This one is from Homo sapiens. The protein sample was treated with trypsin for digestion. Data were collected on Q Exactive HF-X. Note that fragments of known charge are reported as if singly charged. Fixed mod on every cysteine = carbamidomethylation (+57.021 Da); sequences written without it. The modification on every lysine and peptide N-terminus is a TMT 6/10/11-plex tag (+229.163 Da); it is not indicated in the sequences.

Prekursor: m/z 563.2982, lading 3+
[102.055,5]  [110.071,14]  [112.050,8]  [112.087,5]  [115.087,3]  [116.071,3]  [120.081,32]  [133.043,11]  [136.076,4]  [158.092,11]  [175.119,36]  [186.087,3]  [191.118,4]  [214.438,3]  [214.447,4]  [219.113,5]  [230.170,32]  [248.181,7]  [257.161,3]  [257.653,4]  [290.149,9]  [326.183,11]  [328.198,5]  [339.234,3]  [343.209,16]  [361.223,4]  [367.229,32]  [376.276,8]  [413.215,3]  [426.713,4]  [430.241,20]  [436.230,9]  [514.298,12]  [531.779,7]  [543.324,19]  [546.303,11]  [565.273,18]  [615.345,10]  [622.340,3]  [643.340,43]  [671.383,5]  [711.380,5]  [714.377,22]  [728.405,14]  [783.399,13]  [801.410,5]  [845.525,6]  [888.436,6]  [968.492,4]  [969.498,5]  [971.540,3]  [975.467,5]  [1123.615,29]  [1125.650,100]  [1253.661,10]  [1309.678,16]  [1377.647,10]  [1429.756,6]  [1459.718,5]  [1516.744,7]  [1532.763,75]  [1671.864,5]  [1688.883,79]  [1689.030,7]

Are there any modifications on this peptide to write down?
No, none.

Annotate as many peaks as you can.
175.12,y1 +R
436.23,y4 +GFG
565.27,y5 +E
845.53,b4
1123.62,b6 +YD
1309.68,b8 +EG
158.09,y1-NH3
102.06,Imm-E
112.09,Imm-R-NH3
120.08,Imm-F
136.08,Imm-Y
230.17,tag ion

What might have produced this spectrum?
#1 SKGNYDEGFGR (confidence 99%)

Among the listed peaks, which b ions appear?
b4, b6 and b8.

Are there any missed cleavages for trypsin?
1 altogether: after K2.